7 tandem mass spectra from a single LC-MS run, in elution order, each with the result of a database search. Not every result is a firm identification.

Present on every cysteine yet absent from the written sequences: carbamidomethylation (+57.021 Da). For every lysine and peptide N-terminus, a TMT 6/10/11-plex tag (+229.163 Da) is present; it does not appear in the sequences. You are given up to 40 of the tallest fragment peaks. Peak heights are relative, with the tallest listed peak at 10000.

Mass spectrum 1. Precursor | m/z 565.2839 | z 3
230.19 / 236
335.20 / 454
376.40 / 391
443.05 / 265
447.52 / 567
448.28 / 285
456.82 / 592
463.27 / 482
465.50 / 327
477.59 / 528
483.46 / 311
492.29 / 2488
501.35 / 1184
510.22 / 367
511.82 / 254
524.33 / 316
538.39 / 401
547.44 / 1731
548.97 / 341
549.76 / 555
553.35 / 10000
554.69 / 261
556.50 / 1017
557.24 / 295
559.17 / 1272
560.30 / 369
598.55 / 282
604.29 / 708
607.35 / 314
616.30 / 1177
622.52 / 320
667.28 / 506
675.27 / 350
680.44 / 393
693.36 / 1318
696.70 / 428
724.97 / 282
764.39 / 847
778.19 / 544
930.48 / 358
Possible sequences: {"LGPSTGSTAETQCR": "high, 90%"}
Mass error: -0.3 ppm
Explained intensity: 29%
Annotation:
230.19 / 236 "?"
335.20 / 454 "y2+"
376.40 / 391 "?"
443.05 / 265 "?"
447.52 / 567 "?"
448.28 / 285 "?"
456.82 / 592 "b8-H2O++"
463.27 / 482 "y3+"
465.50 / 327 "?"
477.59 / 528 "?"
483.46 / 311 "?"
492.29 / 2488 "b9-H2O++"
501.35 / 1184 "b9++"
510.22 / 367 "?"
511.82 / 254 "?"
524.33 / 316 "?"
538.39 / 401 "?"
547.44 / 1731 "?"
548.97 / 341 "?"
549.76 / 555 "?"
553.35 / 10000 "?"
554.69 / 261 "?"
556.50 / 1017 "?"
557.24 / 295 "?"
559.17 / 1272 "?"
560.30 / 369 "?"
598.55 / 282 "?"
604.29 / 708 "?"
607.35 / 314 "b11-H2O++"
616.30 / 1177 "b11++"
622.52 / 320 "?"
667.28 / 506 "?"
675.27 / 350 "?"
680.44 / 393 "b12++"
693.36 / 1318 "y5+"
696.70 / 428 "?"
724.97 / 282 "?"
764.39 / 847 "y6+"
778.19 / 544 "?"
930.48 / 358 "b8+"

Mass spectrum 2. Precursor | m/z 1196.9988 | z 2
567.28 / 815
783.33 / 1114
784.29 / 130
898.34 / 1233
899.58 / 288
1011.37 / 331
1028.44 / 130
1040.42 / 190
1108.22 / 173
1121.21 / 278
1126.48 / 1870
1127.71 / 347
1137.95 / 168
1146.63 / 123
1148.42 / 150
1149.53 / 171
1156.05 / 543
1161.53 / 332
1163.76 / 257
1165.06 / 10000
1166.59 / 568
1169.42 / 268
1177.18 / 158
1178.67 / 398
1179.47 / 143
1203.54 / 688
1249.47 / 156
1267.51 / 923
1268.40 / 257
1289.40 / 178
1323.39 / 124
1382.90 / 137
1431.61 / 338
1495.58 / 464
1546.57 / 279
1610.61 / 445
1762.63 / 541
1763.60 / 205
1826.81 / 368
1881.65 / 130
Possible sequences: {"SMGYDDLDYGMM(ox)SDYGTAR": "low, 50%", "SMGYDDLDYGM(ox)MSDYGTAR": "very low, 35%"}
Localization is not certain.
Annotation under the best match:
567.28 / 815 "y5+"
783.33 / 1114 "b5+"
784.29 / 130 "b5+ M+1"
898.34 / 1233 "b6+"
899.58 / 288 "?"
1011.37 / 331 "b7+"
1028.44 / 130 "?"
1040.42 / 190 "?"
1108.22 / 173 "?"
1121.21 / 278 "?"
1126.48 / 1870 "b8+"
1127.71 / 347 "?"
1137.95 / 168 "?"
1146.63 / 123 "?"
1148.42 / 150 "?"
1149.53 / 171 "?"
1156.05 / 543 "?"
1161.53 / 332 "?"
1163.76 / 257 "?"
1165.06 / 10000 "?"
1166.59 / 568 "?"
1169.42 / 268 "?"
1177.18 / 158 "?"
1178.67 / 398 "?"
1179.47 / 143 "?"
1203.54 / 688 "?"
1249.47 / 156 "y11-H2O+"
1267.51 / 923 "y11+"
1268.40 / 257 "y11+ M+1"
1289.40 / 178 "?"
1323.39 / 124 "?"
1382.90 / 137 "?"
1431.61 / 338 "?"
1495.58 / 464 "y13+"
1546.57 / 279 "?"
1610.61 / 445 "y14+"
1762.63 / 541 "?"
1763.60 / 205 "?"
1826.81 / 368 "b14+"
1881.65 / 130 "?"

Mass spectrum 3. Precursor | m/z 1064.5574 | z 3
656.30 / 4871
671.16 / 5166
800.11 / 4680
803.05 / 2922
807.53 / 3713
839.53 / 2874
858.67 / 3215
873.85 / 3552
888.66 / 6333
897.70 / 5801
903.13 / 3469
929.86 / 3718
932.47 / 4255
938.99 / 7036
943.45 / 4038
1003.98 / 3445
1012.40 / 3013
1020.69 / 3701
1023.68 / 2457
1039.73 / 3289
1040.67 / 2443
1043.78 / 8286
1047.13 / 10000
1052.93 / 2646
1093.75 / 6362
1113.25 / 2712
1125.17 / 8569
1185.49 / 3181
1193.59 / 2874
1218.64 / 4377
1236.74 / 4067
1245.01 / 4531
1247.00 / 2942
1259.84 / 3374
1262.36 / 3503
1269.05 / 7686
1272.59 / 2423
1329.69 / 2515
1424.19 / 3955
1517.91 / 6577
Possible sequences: {"TDKYGFLGGSQYSGSLESSIPVDVAR": "high, 90%"}
Mass error: -1.5 ppm
Explained intensity: 35%
Annotation:
656.30 / 4871 "y6+"
671.16 / 5166 "b8++"
800.11 / 4680 "?"
803.05 / 2922 "?"
807.53 / 3713 "?"
839.53 / 2874 "y8-NH3+"
858.67 / 3215 "?"
873.85 / 3552 "?"
888.66 / 6333 "b12++"
897.70 / 5801 "?"
903.13 / 3469 "?"
929.86 / 3718 "?"
932.47 / 4255 "b13++"
938.99 / 7036 "?"
943.45 / 4038 "y9+"
1003.98 / 3445 "b15++"
1012.40 / 3013 "?"
1020.69 / 3701 "?"
1023.68 / 2457 "b5+"
1039.73 / 3289 "?"
1040.67 / 2443 "?"
1043.78 / 8286 "?"
1047.13 / 10000 "?"
1052.93 / 2646 "?"
1093.75 / 6362 "?"
1113.25 / 2712 "?"
1125.17 / 8569 "b17++"
1185.49 / 3181 "y11+"
1193.59 / 2874 "?"
1218.64 / 4377 "?"
1236.74 / 4067 "?"
1245.01 / 4531 "?"
1247.00 / 2942 "?"
1259.84 / 3374 "?"
1262.36 / 3503 "?"
1269.05 / 7686 "b20++"
1272.59 / 2423 "y12+"
1329.69 / 2515 "y13+"
1424.19 / 3955 "b23++"
1517.91 / 6577 "?"

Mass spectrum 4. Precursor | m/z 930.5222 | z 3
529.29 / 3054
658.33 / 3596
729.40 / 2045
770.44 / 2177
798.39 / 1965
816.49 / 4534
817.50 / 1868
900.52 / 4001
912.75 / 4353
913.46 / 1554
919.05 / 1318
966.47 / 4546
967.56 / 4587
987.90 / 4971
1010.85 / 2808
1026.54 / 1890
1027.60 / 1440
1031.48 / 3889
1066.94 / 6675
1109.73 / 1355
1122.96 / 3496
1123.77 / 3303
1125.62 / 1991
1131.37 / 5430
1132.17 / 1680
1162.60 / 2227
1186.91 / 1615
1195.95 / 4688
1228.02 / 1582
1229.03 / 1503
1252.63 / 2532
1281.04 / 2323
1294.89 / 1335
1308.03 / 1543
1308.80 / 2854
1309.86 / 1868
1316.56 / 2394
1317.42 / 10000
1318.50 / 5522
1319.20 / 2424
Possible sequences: {"GLEEASPLVTSIALGRPVPQPLCR": "very high, 99%"}
Mass error: -0.9 ppm
Explained intensity: 60%
Annotation:
529.29 / 3054 "b3+"
658.33 / 3596 "b4+"
729.40 / 2045 "b5+"
770.44 / 2177 "y6+"
798.39 / 1965 "b6-H2O+"
816.49 / 4534 "b6+"
817.50 / 1868 "b6+ M+1"
900.52 / 4001 "?"
912.75 / 4353 "b16++"
913.46 / 1554 "b7+"
919.05 / 1318 "?"
966.47 / 4546 "y8+"
967.56 / 4587 "?"
987.90 / 4971 "y18++"
1010.85 / 2808 "b18++"
1026.54 / 1890 "b8+"
1027.60 / 1440 "b8+ M+1"
1031.48 / 3889 "y19++"
1066.94 / 6675 "y20++"
1109.73 / 1355 "?"
1122.96 / 3496 "b20++"
1123.77 / 3303 "?"
1125.62 / 1991 "b9+"
1131.37 / 5430 "y21++"
1132.17 / 1680 "?"
1162.60 / 2227 "y10-NH3+ or b21-H2O++"
1186.91 / 1615 "?"
1195.95 / 4688 "y22++"
1228.02 / 1582 "b22++"
1229.03 / 1503 "?"
1252.63 / 2532 "y23++"
1281.04 / 2323 "?"
1294.89 / 1335 "?"
1308.03 / 1543 "?"
1308.80 / 2854 "?"
1309.86 / 1868 "?"
1316.56 / 2394 "?"
1317.42 / 10000 "?"
1318.50 / 5522 "?"
1319.20 / 2424 "?"

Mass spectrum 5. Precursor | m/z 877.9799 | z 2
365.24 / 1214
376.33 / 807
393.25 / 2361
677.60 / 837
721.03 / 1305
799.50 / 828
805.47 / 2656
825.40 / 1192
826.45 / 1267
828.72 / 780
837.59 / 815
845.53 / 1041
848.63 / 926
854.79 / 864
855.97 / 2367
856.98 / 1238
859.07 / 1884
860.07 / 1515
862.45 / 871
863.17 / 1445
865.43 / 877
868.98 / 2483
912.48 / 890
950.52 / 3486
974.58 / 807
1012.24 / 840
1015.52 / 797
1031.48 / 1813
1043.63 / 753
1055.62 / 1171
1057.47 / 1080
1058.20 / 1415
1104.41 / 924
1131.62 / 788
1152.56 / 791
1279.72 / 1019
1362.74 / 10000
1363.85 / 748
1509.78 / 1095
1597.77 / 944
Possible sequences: {"YPLSDFTLLTEAR": "high, 90%"}
Mass error: -0.1 ppm
Explained intensity: 44%
Annotation:
365.24 / 1214 "a1+"
376.33 / 807 "?"
393.25 / 2361 "b1+"
677.60 / 837 "?"
721.03 / 1305 "?"
799.50 / 828 "?"
805.47 / 2656 "b5+"
825.40 / 1192 "?"
826.45 / 1267 "?"
828.72 / 780 "?"
837.59 / 815 "?"
845.53 / 1041 "?"
848.63 / 926 "?"
854.79 / 864 "?"
855.97 / 2367 "?"
856.98 / 1238 "?"
859.07 / 1884 "?"
860.07 / 1515 "?"
862.45 / 871 "?"
863.17 / 1445 "?"
865.43 / 877 "?"
868.98 / 2483 "precursor-H2O++"
912.48 / 890 "?"
950.52 / 3486 "y8+"
974.58 / 807 "?"
1012.24 / 840 "?"
1015.52 / 797 "?"
1031.48 / 1813 "?"
1043.63 / 753 "?"
1055.62 / 1171 "?"
1057.47 / 1080 "?"
1058.20 / 1415 "?"
1104.41 / 924 "?"
1131.62 / 788 "?"
1152.56 / 791 "y10+"
1279.72 / 1019 "b9+"
1362.74 / 10000 "y12+"
1363.85 / 748 "y12+ M+1"
1509.78 / 1095 "b11+"
1597.77 / 944 "?"

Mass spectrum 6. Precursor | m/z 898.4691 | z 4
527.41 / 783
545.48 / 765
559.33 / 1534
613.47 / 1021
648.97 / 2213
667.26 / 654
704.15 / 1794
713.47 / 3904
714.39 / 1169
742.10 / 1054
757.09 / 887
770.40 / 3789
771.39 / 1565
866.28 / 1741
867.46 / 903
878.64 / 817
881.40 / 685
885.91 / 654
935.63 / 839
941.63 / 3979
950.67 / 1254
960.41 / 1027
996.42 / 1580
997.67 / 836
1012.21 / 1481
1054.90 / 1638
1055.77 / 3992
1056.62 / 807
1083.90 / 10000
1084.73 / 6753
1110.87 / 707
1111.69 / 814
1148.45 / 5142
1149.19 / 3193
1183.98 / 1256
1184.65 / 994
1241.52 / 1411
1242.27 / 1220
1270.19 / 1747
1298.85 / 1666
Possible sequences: {"GTGGGPGGPEGGDAEGPITALTFLYLPRPPADPAR": "high, 90%"}
Mass error: +2.9 ppm
Explained intensity: 49%
Annotation:
527.41 / 783 "b11++"
545.48 / 765 "y10++"
559.33 / 1534 "b5+"
613.47 / 1021 "b13++"
648.97 / 2213 "b14++"
667.26 / 654 "?"
704.15 / 1794 "?"
713.47 / 3904 "b7+"
714.39 / 1169 "b7+ M+1"
742.10 / 1054 "?"
757.09 / 887 "y13++"
770.40 / 3789 "b8+"
771.39 / 1565 "b8+ M+1"
866.28 / 1741 "?"
867.46 / 903 "?"
878.64 / 817 "?"
881.40 / 685 "?"
885.91 / 654 "?"
935.63 / 839 "?"
941.63 / 3979 "?"
950.67 / 1254 "?"
960.41 / 1027 "y28+++"
996.42 / 1580 "b10+"
997.67 / 836 "?"
1012.21 / 1481 "?"
1054.90 / 1638 "?"
1055.77 / 3992 "?"
1056.62 / 807 "?"
1083.90 / 10000 "y20++"
1084.73 / 6753 "?"
1110.87 / 707 "?"
1111.69 / 814 "?"
1148.45 / 5142 "y21++"
1149.19 / 3193 "?"
1183.98 / 1256 "y22++"
1184.65 / 994 "?"
1241.52 / 1411 "y23++"
1242.27 / 1220 "?"
1270.19 / 1747 "?"
1298.85 / 1666 "?"

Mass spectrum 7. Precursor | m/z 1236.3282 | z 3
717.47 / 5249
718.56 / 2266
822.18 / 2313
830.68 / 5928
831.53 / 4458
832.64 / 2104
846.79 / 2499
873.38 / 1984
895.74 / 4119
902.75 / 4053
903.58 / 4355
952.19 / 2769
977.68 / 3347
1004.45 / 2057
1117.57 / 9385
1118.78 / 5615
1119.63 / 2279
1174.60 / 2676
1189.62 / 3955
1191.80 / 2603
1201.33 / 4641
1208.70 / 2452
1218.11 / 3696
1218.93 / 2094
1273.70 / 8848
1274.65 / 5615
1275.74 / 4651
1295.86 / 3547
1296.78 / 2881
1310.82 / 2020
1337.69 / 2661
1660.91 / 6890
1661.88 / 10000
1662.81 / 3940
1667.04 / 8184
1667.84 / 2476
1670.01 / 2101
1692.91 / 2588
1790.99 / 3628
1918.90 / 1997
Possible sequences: {"TSLLDNMIGVGDM(ox)VLLEPLNEETFINNLK": "high, 90%"}
Mass error: +0.3 ppm
Explained intensity: 51%
Annotation:
717.47 / 5249 "y4+"
718.56 / 2266 "y4+ M+1"
822.18 / 2313 "?"
830.68 / 5928 "y5+"
831.53 / 4458 "?"
832.64 / 2104 "?"
846.79 / 2499 "b14++"
873.38 / 1984 "b6+"
895.74 / 4119 "y13++"
902.75 / 4053 "b15++"
903.58 / 4355 "?"
952.19 / 2769 "y14++"
977.68 / 3347 "y6+"
1004.45 / 2057 "b7+"
1117.57 / 9385 "b8+"
1118.78 / 5615 "?"
1119.63 / 2279 "?"
1174.60 / 2676 "b9+"
1189.62 / 3955 "y18++"
1191.80 / 2603 "?"
1201.33 / 4641 "?"
1208.70 / 2452 "y19-H2O++"
1218.11 / 3696 "y19++"
1218.93 / 2094 "?"
1273.70 / 8848 "b10+"
1274.65 / 5615 "b10+ M+1"
1275.74 / 4651 "?"
1295.86 / 3547 "y21++"
1296.78 / 2881 "?"
1310.82 / 2020 "?"
1337.69 / 2661 "?"
1660.91 / 6890 "y12+"
1661.88 / 10000 "?"
1662.81 / 3940 "?"
1667.04 / 8184 "?"
1667.84 / 2476 "?"
1670.01 / 2101 "?"
1692.91 / 2588 "?"
1790.99 / 3628 "?"
1918.90 / 1997 "?"

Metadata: The sample under study is from Homo sapiens. Digestion of the proteins employed trypsin. Instrument: Orbitrap Fusion Lumos; fragmentation: CID. Expect fragment mass errors of up to 0.5 m/z.